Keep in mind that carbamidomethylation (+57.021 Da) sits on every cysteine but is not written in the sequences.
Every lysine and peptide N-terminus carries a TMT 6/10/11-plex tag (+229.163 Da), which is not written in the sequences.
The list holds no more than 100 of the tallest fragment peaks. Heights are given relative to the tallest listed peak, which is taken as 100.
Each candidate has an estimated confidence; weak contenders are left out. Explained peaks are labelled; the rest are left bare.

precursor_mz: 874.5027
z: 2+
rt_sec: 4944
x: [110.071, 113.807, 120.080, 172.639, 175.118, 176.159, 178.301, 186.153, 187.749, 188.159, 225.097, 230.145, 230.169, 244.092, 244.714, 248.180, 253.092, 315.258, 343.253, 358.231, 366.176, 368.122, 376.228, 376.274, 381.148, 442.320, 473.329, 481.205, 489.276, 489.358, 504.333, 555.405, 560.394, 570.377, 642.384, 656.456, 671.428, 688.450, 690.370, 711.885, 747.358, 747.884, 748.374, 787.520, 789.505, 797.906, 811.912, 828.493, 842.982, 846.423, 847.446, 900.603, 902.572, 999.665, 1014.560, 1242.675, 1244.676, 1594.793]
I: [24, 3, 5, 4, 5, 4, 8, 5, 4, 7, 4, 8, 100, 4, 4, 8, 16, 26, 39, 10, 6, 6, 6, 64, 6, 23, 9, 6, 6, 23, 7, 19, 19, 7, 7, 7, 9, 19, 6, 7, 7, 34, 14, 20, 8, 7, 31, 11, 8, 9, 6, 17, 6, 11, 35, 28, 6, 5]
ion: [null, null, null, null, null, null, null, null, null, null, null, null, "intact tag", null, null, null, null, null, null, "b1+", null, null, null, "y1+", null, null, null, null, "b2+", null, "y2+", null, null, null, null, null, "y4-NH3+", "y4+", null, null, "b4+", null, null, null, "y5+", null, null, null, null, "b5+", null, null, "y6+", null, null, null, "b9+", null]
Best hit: QMEEVLTALQK
Estimated confidence: confident
Modifications: only the fixed ones
Molecular formula: C71[13C]8H136N16[15N]2O23S
Theoretical neutral mass: 1746.9956 Da
Share of listed intensity explained: 31%
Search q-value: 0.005
Source protein: Protein Mis18-alpha (Mis18a, Q9CZJ6)
Protein positions: 178-188
Species: Mus musculus
Observed mass: 1746.991 Da
Likely interfering peptide: IVITGDADIDHDQVLVQAIK (3+), giving 442.320 b2+, 489.358 y2+, 555.405 b3+, 560.394 y3+, 656.456 b4+, 787.520 y5+, 900.603 y6+, 1014.560 b8+, 1242.675 b10+

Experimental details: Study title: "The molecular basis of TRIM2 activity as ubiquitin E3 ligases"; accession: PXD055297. Species listed for the study: Homo sapiens and Mus musculus. The sample: method: TMT isobaric labelling, high pH reversed-phase fractionation, nanoLC-MS/MS DDA; fraction: fraction 3. Digestion of the proteins employed trypsin. MS/MS fragmentation: HCD.